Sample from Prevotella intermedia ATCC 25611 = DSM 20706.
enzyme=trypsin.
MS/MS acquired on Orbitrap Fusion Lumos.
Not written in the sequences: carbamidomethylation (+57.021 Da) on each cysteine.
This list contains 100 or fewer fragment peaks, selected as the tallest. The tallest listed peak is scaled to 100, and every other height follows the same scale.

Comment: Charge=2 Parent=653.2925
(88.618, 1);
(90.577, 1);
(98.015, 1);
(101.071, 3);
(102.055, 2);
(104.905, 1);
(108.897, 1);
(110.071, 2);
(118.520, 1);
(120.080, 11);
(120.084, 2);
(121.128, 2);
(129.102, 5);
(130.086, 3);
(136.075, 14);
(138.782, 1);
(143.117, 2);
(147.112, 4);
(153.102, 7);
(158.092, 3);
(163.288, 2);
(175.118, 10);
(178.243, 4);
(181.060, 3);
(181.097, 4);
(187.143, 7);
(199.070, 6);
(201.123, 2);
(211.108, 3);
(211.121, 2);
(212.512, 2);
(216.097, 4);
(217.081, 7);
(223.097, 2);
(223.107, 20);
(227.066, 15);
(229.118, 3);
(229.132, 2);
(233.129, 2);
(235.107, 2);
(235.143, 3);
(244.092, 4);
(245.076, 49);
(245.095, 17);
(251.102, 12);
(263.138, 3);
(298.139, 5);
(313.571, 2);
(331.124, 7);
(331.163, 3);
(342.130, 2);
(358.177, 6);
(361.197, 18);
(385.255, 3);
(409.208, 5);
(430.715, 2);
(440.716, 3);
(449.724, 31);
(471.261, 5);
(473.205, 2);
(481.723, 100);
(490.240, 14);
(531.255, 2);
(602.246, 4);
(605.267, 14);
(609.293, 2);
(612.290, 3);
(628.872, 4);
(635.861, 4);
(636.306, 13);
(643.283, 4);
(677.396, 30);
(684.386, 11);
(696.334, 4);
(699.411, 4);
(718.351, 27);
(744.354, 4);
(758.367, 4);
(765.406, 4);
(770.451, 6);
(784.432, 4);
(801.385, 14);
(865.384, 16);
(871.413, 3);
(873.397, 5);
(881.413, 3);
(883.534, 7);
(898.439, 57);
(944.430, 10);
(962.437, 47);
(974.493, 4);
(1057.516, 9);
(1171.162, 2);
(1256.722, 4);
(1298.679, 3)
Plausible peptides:
- EDVPM(ox)LDEWR (0.99)
Mods: oxidation on M5 | Molecular formula: C56H84N14O20S | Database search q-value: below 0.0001 | Protein: Orotate phosphoribosyltransferase (pyrE, A0A0H5B1T6) | Protein positions: 193-202 | Measured neutral mass: 1304.570 Da | Order not shown by the fragments: E1-D2
Annotation: {"a1": 102.055, "y1-NH3": 158.092, "y1": 175.118, "internal LD-CO": 201.123, "a2": 217.081, "b2-H2O": 227.066, "internal LD": 229.118, "b2": 245.076, "internal PM(ox)": 245.095, "internal PM(ox)L": 358.177, "y2": 361.197, "y7-CH4SO²⁺": 449.724, "internal PM(ox)LD": 473.205, "y7²⁺": 481.723, "y3": 490.240, "y8²⁺": 531.255, "internal PM(ox)LDE": 602.246, "y4": 605.267, "y5": 718.351, "y6-CH4SO": 801.385, "y6": 865.384, "y7-CH4SO": 898.439, "y7-H2O": 944.430, "y7": 962.437}